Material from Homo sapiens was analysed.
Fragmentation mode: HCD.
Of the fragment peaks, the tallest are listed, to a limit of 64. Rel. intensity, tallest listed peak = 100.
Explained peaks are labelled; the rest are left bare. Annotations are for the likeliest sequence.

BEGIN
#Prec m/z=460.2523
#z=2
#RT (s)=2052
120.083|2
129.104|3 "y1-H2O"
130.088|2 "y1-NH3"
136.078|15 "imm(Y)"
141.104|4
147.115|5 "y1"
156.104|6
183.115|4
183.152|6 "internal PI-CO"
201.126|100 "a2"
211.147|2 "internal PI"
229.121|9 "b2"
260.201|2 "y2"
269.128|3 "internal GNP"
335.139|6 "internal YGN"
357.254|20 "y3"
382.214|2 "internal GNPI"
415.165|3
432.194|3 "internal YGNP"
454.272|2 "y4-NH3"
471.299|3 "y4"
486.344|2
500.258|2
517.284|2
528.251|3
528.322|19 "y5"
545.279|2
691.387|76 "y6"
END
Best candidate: DIYGNPIK 0.99
Calculated monoisotopic mass: 918.4811 Da | Mass error: +9.7 ppm | Explained intensity: 90% | Cleavages seen: 6 of 7 | Observed mass: 918.490 Da | Order taken from the database: D1-I2